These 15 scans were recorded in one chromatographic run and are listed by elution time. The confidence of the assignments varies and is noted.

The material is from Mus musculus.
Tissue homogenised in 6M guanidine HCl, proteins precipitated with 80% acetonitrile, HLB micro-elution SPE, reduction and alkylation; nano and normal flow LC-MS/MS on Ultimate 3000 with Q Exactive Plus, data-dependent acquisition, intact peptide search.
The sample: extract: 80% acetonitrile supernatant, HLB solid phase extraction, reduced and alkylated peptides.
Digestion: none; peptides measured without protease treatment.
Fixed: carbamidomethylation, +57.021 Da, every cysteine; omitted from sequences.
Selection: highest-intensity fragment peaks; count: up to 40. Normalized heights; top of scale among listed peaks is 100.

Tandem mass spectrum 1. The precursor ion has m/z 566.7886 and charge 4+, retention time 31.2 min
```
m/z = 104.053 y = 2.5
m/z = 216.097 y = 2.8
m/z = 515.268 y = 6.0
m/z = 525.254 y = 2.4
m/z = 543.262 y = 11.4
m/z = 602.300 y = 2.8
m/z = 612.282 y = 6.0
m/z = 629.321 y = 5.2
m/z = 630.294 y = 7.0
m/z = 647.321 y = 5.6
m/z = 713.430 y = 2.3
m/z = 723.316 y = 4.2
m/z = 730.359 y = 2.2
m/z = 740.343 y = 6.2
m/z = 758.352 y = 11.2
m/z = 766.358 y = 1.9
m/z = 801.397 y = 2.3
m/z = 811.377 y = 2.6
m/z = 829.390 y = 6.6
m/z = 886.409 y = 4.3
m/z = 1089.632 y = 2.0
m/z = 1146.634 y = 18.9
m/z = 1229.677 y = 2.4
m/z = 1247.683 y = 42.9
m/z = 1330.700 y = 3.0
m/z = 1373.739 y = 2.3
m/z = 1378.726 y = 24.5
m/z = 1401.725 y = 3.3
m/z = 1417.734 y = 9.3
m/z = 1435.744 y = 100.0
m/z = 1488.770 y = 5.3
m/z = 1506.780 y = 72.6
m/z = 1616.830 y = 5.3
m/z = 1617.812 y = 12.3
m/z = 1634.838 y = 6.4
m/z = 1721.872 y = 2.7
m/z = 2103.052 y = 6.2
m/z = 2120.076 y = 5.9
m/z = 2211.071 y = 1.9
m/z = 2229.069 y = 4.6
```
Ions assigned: 104.053 -> immonium M, 216.097 -> int SQ, 515.268 -> a6, 525.254 -> b6-H2O, 543.262 -> b6, 602.300 -> a7, 612.282 -> b7-H2O, 630.294 -> b7, 713.430 -> y6, 730.359 -> a8, 740.343 -> b8-H2O, 758.352 -> b8, 801.397 -> a9, 811.377 -> b9-H2O, 829.390 -> b9, 886.409 -> b10, 1146.634 -> y10, 1229.677 -> y11-H2O, 1247.683 -> y11, 1378.726 -> y12, 1417.734 -> y13-H2O, 1435.744 -> y13, 1488.770 -> y14-H2O, 1506.780 -> y14, 1616.830 -> y15-H2O, 1617.812 -> y15-NH3, 1634.838 -> y15, 1721.872 -> y16, 2103.052 -> y20-NH3, 2120.076 -> y20
Candidates: {"GSNRGASQAGMTGYGRPRQIIS": "confident"}
Precursor error: +0.6 ppm
Intensity explained: 92%
Species: Mus musculus
Residues the ladder does not order: G1-S2, N3-A6, G13-R16, P17-S22

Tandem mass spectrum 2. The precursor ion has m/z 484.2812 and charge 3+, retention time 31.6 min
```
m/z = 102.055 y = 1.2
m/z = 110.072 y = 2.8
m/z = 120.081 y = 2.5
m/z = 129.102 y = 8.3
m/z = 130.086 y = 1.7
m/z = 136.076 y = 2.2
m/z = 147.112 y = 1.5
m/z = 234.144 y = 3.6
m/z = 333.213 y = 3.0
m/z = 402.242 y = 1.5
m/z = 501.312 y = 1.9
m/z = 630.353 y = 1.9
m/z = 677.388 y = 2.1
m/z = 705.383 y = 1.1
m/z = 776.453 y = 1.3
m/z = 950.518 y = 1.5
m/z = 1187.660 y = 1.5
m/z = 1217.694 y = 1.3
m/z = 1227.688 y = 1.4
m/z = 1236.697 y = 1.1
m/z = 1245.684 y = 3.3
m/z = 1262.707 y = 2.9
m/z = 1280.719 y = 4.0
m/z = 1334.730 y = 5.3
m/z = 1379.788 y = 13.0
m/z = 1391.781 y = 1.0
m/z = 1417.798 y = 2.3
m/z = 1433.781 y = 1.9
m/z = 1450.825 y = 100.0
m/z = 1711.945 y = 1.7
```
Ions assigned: 102.055 -> immonium E, 120.081 -> immonium F, 136.076 -> immonium Y, 402.242 -> y4, 501.312 -> y5, 630.353 -> y6, 705.383 -> b5-NH3, 950.518 -> b7, 1187.660 -> y10-NH3, 1245.684 -> b10-NH3, 1262.707 -> b10, 1334.730 -> y11-NH3, 1450.825 -> precursor
Candidates: {"VFRRYVEVGRVA": "probable"}
Precursor error: +0.9 ppm
Intensity explained: 71%
Residues the ladder does not order: V1-V6, G9-R10, V11-A12

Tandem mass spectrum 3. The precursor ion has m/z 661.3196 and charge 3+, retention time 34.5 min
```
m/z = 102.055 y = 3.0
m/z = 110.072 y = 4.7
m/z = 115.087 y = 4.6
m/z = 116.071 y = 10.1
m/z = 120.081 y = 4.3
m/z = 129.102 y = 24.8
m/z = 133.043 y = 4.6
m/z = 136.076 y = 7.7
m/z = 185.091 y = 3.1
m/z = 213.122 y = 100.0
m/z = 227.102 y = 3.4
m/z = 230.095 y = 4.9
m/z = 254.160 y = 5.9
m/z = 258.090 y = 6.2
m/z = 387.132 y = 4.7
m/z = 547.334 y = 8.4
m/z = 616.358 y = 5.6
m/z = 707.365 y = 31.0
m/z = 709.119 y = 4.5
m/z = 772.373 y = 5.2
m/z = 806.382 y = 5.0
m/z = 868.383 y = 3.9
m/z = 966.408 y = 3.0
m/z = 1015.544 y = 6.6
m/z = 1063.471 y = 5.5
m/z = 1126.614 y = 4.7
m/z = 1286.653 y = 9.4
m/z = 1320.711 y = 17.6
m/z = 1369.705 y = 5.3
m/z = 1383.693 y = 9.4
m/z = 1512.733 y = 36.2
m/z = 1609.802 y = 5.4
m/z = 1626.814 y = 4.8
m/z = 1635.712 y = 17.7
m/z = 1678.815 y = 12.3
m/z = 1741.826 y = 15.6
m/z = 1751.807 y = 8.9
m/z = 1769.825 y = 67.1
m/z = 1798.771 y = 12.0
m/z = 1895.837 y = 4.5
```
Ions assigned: 102.055 -> immonium E, 116.071 -> y1, 133.043 -> immonium C(cam), 213.122 -> y2, 227.102 -> int PE, 230.095 -> int CP-CO, 254.160 -> b2, 258.090 -> int CP, 387.132 -> int CPE, 547.334 -> b5, 707.365 -> b6, 966.408 -> y8-H2O, 1063.471 -> y9-H2O, 1126.614 -> b10, 1286.653 -> b11, 1383.693 -> b12, 1512.733 -> b13, 1609.802 -> b14, 1741.826 -> a15, 1751.807 -> b15-H2O, 1769.825 -> b15
Candidates: {"RPPPVCPPPKCPEPCPP": "confident"}
Precursor error: -0.1 ppm
Intensity explained: 69%
Species: Mus musculus
Residues the ladder does not order: R1-P2, P3-V5, P7-K10

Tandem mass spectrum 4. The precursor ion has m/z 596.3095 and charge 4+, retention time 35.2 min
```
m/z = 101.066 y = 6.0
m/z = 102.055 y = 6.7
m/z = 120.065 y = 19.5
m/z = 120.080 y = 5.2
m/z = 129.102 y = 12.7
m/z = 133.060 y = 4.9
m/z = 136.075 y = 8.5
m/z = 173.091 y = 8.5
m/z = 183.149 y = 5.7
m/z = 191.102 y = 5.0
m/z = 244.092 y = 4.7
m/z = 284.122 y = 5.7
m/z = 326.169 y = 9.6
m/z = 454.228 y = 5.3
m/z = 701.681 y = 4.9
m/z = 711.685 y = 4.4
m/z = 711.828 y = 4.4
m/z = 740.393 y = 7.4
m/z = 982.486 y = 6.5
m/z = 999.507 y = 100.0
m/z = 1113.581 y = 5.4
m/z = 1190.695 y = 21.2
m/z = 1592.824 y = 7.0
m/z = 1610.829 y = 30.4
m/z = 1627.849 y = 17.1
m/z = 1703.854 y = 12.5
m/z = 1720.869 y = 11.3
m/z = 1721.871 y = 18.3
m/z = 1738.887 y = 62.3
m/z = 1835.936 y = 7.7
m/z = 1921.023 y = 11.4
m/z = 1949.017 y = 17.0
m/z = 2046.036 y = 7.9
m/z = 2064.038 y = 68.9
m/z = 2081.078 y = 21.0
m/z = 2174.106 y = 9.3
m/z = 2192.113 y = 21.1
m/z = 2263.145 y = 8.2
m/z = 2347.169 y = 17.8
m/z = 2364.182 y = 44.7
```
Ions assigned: 102.055 -> y1-H2O, 120.065 -> y1, 136.075 -> immonium Y, 173.091 -> y2-H2O, 191.102 -> y2, 244.092 -> int DQ, 326.169 -> int PLD, 454.228 -> int DQPL, 982.486 -> b8-NH3, 999.507 -> b8, 1592.824 -> b14-H2O, 1610.829 -> b14, 1720.869 -> b15-H2O, 1721.871 -> b15-NH3, 1738.887 -> b15, 1835.936 -> b16, 1921.023 -> a17, 1949.017 -> b17, 2046.036 -> b18-H2O, 2064.038 -> b18, 2174.106 -> b19-H2O, 2192.113 -> b19, 2263.145 -> b20
Candidates: {"GTRRHLYDPKLGTDQPLDQAT": "probable"}
Precursor error: +0.1 ppm
Intensity explained: 69%
Species: Mus musculus
Residues the ladder does not order: G1-D8, P9-D14

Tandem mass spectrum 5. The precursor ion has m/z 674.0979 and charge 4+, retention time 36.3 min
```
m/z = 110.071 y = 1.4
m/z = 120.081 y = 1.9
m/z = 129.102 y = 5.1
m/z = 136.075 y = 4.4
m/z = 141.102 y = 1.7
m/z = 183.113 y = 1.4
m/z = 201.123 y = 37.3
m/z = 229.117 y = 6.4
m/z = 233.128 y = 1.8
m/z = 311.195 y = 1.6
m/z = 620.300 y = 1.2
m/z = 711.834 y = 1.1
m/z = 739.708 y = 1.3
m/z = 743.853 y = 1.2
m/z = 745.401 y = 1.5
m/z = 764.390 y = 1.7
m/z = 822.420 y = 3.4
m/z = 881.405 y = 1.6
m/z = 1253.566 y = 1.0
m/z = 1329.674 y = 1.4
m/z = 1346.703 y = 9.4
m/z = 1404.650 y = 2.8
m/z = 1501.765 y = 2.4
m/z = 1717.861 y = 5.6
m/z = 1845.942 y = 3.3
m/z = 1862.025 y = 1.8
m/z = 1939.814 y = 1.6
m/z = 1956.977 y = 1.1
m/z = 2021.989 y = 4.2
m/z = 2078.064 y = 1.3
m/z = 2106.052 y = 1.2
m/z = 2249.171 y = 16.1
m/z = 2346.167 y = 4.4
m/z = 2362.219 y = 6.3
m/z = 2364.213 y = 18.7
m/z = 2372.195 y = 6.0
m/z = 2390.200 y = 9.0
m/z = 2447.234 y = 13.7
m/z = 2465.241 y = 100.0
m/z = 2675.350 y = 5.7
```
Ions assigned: 110.071 -> immonium H, 136.075 -> immonium Y, 201.123 -> a2, 229.117 -> b2, 620.300 -> y6, 822.420 -> y22³⁺, 1862.025 -> y16, 2249.171 -> y20, 2346.167 -> y21-H2O, 2364.213 -> y21, 2447.234 -> y22-H2O, 2465.241 -> y22
Candidates: {"DITDGNSEHLKREHSLIKPYQGVG": "possible"}

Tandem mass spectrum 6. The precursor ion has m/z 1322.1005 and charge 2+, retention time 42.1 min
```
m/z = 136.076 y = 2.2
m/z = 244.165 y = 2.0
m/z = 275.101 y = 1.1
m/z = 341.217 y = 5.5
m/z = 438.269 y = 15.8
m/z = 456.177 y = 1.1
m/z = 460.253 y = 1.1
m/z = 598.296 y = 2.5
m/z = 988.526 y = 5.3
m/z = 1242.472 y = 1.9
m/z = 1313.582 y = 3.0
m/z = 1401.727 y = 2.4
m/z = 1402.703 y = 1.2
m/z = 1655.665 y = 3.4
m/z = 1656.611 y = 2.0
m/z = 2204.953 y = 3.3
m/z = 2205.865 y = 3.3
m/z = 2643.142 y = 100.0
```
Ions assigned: 136.076 -> immonium Y, 244.165 -> y2, 275.101 -> b2-H2O, 341.217 -> y3, 438.269 -> y4, 456.177 -> b3, 598.296 -> y5, 988.526 -> y9, 1242.472 -> b9, 1313.582 -> precursor-NH3²⁺, 1655.665 -> b12
Candidates: {"[Acetyl]-SYYQQQCNQPCRPPPVCPPPK": "probable"}
Precursor error: +1.4 ppm
Intensity explained: 28%
Species: Mus musculus
Residues the ladder does not order: S1-Y3, Q4-Q9, P10-R12, P13-V16, P20-K21

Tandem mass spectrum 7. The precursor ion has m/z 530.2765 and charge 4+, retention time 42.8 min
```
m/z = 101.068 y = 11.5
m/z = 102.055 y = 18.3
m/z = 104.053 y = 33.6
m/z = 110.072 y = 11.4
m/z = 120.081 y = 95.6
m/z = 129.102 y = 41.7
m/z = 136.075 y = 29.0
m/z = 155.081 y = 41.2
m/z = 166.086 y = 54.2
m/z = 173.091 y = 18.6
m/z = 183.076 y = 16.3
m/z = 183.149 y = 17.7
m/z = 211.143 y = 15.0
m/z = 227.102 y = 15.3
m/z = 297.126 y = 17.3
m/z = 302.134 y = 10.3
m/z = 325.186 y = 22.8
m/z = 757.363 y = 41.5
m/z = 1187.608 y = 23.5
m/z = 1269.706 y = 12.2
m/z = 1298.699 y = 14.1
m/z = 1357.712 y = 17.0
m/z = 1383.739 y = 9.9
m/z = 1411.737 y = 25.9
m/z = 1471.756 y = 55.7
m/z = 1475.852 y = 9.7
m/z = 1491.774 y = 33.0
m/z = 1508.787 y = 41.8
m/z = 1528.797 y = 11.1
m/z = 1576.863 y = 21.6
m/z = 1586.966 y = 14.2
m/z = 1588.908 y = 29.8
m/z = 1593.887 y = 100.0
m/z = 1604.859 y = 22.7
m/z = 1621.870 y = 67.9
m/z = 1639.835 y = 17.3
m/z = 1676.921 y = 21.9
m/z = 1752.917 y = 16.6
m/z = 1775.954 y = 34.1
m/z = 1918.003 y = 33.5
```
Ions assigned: 102.055 -> immonium E, 104.053 -> immonium M, 120.081 -> immonium F, 136.075 -> immonium Y, 166.086 -> y1, 297.126 -> y2, 1187.608 -> b12, 1491.774 -> y14, 1621.870 -> b16
Candidates: {"VESITPVGSVFALASYSIMF": "probable"}
Precursor error: +0.7 ppm
Intensity explained: 33%
Species: Mus musculus
Residues the ladder does not order: V1-P6, V7-A12, L13-Y16, S17-I18

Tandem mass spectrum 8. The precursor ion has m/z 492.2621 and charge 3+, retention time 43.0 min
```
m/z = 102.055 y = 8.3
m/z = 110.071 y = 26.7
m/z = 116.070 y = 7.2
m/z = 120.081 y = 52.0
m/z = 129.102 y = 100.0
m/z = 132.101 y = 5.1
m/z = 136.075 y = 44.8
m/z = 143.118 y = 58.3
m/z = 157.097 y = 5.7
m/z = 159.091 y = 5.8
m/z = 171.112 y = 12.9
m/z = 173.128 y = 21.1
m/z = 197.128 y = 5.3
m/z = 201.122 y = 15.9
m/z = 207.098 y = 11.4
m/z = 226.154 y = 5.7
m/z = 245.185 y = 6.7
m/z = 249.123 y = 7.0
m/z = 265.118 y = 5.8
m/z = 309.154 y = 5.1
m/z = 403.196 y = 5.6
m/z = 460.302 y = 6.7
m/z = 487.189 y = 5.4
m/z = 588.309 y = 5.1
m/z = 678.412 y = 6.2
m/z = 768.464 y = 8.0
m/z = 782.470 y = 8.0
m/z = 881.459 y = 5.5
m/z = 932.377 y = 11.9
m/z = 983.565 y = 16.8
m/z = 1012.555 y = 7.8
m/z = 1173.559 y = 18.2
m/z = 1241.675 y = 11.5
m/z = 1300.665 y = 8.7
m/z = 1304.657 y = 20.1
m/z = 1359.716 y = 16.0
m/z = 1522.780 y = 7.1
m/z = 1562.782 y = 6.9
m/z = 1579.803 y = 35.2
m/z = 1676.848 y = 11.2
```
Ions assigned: 102.055 -> immonium E, 110.071 -> immonium H, 132.101 -> y1, 136.075 -> immonium Y, 143.118 -> a2, 171.112 -> b2, 245.185 -> y2, 487.189 -> int YEGH, 1012.555 -> y9, 1304.657 -> y11
Candidates: {"AVYEGHVSCVKLL": "probable"}
Precursor error: -0.3 ppm
Intensity explained: 31%
Species: Mus musculus
Residues the ladder does not order: A1-V2, Y3-E4, G5-K11

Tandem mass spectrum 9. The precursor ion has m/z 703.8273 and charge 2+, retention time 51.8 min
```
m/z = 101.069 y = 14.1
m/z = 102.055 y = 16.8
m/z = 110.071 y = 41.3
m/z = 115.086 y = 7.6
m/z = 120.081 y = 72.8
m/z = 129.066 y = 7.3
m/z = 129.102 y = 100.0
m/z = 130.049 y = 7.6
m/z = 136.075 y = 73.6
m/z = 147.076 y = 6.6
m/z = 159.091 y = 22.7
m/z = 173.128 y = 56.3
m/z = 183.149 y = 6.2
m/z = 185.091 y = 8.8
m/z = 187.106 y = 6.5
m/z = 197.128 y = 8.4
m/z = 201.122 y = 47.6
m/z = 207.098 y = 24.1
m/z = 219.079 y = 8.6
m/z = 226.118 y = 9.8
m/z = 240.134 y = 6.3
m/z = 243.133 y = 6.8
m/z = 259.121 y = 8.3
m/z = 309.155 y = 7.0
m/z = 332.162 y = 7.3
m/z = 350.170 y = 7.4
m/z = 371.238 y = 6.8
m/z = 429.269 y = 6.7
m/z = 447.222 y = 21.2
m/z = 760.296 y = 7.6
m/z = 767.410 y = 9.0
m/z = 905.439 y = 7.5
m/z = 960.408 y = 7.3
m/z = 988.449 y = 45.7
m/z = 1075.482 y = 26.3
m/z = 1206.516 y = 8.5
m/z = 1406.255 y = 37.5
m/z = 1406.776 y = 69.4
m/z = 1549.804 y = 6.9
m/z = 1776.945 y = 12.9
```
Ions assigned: 110.071 -> immonium H, 120.081 -> immonium F, 136.075 -> immonium Y, 173.128 -> a2, 185.091 -> int SP, 201.122 -> b2, 219.079 -> int MS, 332.162 -> b3, 350.170 -> y3, 447.222 -> y4, 960.408 -> b9, 988.449 -> y9, 1075.482 -> y10, 1206.516 -> y11
Candidates: {"SLMSPSHYGPPSF": "probable"}
Precursor error: +4.6 ppm
Intensity explained: 50%
Species: Mus musculus
Residues the ladder does not order: S1-L2, P5-G9, P11-F13

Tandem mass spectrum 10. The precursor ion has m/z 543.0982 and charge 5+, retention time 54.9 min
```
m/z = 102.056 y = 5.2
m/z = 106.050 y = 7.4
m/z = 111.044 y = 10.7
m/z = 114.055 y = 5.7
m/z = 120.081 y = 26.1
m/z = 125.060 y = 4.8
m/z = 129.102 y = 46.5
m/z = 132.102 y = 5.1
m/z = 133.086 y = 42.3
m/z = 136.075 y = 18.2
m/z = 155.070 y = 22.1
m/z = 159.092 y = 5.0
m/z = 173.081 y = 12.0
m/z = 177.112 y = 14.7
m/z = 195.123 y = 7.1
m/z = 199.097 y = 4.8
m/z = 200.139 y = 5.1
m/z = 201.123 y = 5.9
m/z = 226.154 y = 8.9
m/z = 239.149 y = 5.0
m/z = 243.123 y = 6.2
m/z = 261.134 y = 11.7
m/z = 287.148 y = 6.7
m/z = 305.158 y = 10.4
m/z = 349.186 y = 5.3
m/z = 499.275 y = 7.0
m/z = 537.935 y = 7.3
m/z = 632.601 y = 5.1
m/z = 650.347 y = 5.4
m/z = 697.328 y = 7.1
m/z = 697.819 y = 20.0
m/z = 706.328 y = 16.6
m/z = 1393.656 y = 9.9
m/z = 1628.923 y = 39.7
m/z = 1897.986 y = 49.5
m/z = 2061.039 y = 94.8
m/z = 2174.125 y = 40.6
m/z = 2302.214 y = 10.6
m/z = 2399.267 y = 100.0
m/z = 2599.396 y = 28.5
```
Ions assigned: 102.056 -> immonium E, 114.055 -> b1, 120.081 -> immonium F, 132.102 -> y1, 136.075 -> immonium Y, 159.092 -> immonium W, 200.139 -> int AK, 201.123 -> int SI, 226.154 -> int KP, 1897.986 -> y15, 2061.039 -> y16, 2174.125 -> y17, 2302.214 -> y18, 2399.267 -> y19
Candidates: {"[Acetyl]-AAKPKLYYFNGRGRMESIRWLL": "probable"}
Precursor error: +0.6 ppm
Intensity explained: 51%
Species: Mus musculus
Residues the ladder does not order: A2-K3, Y8-L21

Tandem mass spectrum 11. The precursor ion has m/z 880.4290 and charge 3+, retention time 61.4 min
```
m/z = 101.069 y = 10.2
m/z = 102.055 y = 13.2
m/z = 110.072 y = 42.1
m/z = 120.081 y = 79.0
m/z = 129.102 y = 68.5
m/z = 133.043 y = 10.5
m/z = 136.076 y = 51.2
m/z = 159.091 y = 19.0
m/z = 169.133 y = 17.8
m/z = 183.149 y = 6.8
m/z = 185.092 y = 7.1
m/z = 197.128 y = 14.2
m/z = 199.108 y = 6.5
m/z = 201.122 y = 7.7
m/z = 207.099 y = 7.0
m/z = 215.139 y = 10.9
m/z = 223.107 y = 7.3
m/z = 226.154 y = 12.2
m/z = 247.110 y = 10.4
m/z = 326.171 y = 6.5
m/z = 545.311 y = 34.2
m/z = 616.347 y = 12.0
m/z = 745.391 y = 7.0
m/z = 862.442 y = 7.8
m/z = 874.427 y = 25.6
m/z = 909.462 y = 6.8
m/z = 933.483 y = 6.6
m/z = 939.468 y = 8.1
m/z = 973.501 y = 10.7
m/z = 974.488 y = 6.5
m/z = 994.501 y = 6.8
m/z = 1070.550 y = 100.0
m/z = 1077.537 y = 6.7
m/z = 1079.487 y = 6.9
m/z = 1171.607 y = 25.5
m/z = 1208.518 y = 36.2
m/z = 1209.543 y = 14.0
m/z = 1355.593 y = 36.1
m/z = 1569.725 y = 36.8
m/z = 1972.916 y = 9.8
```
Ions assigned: 102.055 -> immonium E, 120.081 -> immonium F, 136.076 -> immonium Y, 169.133 -> int PV-CO, 197.128 -> int PV, 199.108 -> int TP, 215.139 -> int LT, 223.107 -> a2, 226.154 -> int PK, 326.171 -> int PVE, 545.311 -> y5, 616.347 -> y6, 745.391 -> y7, 862.442 -> y15²⁺, 874.427 -> y8, 973.501 -> y9, 1070.550 -> y10, 1079.487 -> b9, 1171.607 -> y11, 1208.518 -> b10, 1355.593 -> b11, 1569.725 -> b13
Candidates: {"SYGPRPEEYEFLTPVEEAPKGML": "confident"}
Precursor error: +1.0 ppm
Intensity explained: 69%
Species: Mus musculus
Residues the ladder does not order: S1-E8, P19-L23

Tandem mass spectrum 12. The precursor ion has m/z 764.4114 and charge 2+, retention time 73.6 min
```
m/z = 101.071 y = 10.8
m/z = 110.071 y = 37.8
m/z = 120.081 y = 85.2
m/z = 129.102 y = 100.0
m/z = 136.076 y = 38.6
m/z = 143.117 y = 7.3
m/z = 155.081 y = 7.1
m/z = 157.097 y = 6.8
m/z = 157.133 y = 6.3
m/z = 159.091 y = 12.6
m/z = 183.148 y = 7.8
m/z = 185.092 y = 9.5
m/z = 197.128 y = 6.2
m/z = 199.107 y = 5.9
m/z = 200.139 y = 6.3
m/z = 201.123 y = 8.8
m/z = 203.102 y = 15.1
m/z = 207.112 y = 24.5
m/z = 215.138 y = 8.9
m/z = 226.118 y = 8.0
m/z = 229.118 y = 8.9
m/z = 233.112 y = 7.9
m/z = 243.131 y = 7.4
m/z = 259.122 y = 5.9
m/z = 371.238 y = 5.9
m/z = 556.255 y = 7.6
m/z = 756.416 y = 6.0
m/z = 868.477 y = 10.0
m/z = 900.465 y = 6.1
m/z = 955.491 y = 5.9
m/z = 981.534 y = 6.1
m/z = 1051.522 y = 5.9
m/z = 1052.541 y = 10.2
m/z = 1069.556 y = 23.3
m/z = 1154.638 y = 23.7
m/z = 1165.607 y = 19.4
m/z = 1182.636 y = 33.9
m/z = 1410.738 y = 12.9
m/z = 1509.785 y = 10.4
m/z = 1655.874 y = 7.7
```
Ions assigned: 157.097 -> a2, 185.092 -> b2, 233.112 -> y2, 556.255 -> b5, 756.416 -> y7-NH3, 868.477 -> b8, 955.491 -> b9, 1051.522 -> b10-H2O, 1052.541 -> b10-NH3, 1069.556 -> b10, 1154.638 -> a11, 1165.607 -> b11-NH3, 1182.636 -> b11, 1410.738 -> b13
Candidates: {"PSELEKALSNLIDV": "probable"}
Precursor error: -7.2 ppm
Intensity explained: 29%
Species: Mus musculus
Residues the ladder does not order: P1-S2, E3-E5, K6-L8

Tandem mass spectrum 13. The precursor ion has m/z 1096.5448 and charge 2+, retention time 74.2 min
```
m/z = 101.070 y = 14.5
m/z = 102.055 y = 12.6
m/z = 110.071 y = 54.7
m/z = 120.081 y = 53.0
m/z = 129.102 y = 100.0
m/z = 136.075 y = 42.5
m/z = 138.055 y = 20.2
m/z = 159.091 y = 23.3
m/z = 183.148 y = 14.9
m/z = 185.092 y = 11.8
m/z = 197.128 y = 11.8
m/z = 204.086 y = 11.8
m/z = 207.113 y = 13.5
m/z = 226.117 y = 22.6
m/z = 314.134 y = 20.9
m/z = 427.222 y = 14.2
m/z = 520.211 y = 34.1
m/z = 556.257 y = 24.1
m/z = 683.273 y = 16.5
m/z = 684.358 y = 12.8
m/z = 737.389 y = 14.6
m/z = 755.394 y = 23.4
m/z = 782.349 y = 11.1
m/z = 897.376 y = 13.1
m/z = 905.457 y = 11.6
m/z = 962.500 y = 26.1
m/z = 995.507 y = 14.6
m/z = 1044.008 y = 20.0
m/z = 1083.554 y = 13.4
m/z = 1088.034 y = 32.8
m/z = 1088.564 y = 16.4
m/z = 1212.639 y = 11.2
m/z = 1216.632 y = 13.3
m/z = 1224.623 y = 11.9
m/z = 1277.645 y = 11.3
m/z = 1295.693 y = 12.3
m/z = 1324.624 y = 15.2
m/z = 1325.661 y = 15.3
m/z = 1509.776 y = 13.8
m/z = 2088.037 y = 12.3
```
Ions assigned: 102.055 -> immonium E, 110.071 -> immonium H, 136.075 -> immonium Y, 185.092 -> b2, 314.134 -> b3, 427.222 -> b4, 520.211 -> y4, 556.257 -> b5, 683.273 -> y5, 684.358 -> b6, 737.389 -> b7-H2O, 755.394 -> b7, 782.349 -> y6, 897.376 -> y7, 905.457 -> b16²⁺, 962.500 -> b17²⁺, 995.507 -> y17-H2O²⁺, 1044.008 -> b18²⁺, 1088.034 -> precursor-NH3²⁺, 1324.624 -> y11
Candidates: {"PSELEKALSNLIDVYHNYS": "confident"}
Precursor error: -2.1 ppm
Intensity explained: 51%
Species: Mus musculus
Residues the ladder does not order: P1-S2, S9-I12

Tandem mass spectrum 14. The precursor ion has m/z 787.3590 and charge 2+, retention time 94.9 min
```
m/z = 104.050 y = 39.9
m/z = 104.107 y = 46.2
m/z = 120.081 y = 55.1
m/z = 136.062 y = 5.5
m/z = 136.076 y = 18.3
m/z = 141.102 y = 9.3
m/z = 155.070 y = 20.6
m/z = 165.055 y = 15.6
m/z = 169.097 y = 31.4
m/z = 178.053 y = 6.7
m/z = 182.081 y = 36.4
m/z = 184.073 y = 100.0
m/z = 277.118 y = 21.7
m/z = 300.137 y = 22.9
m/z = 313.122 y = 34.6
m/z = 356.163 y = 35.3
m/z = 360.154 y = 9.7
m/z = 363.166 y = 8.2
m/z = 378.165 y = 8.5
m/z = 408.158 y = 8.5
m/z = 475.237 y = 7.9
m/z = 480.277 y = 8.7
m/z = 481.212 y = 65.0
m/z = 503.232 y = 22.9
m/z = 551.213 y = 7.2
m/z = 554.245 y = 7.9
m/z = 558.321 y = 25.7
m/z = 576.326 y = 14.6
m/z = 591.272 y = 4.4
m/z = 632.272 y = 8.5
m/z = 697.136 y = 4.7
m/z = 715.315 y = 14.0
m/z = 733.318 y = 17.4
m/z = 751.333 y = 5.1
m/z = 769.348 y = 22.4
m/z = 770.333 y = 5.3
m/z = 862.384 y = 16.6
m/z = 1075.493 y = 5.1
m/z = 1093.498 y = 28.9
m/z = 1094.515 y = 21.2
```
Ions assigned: 104.050 -> immonium M, 120.081 -> immonium F, 136.076 -> immonium Y, 141.102 -> int PA-CO, 169.097 -> int PA, 182.081 -> y1, 277.118 -> int FE, 300.137 -> int PAM, 313.122 -> y2, 356.163 -> b3, 360.154 -> int FET-H2O, 363.166 -> int TFN, 378.165 -> int FET, 408.158 -> int MFE, 475.237 -> a4, 481.212 -> y4, 503.232 -> b4, 632.272 -> b5, 715.315 -> b6-H2O, 733.318 -> b6, 862.384 -> b7-H2O, 1075.493 -> b9-H2O, 1093.498 -> b9
Candidates: {"[Gln->pyro-Glu]-QIMFETFNVPAMY": "confident"}
Precursor error: +2.7 ppm
Intensity explained: 62%
Residues the ladder does not order: Q1-M3, F7-V9, P10-A11

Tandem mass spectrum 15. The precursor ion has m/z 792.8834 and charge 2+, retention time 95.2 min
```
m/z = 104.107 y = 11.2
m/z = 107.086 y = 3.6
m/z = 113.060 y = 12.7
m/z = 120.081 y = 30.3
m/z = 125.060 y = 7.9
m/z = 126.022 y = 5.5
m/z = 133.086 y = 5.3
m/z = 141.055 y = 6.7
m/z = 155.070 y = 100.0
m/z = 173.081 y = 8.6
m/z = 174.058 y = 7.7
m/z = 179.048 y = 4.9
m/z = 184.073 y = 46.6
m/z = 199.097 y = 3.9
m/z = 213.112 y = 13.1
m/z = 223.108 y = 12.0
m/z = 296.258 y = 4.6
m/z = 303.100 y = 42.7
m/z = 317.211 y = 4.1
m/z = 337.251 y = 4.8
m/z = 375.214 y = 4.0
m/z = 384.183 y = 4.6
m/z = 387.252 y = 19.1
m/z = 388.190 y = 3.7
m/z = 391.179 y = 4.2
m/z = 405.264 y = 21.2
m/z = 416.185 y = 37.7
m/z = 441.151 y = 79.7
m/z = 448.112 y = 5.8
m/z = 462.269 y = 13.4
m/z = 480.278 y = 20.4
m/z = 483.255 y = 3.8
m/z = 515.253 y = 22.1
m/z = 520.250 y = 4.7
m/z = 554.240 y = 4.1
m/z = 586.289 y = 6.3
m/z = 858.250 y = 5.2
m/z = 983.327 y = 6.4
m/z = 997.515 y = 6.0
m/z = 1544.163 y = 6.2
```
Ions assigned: 120.081 -> immonium F, 174.058 -> b1, 223.108 -> y2, 303.100 -> b2, 388.190 -> a3, 416.185 -> b3, 515.253 -> b4, 586.289 -> b5
Candidates: {"[Acetyl]-MELVAGSYEQVLFG": "probable"}
Precursor error: -1.2 ppm
Intensity explained: 26%
Species: Mus musculus
Residues the ladder does not order: G6-L12, F13-G14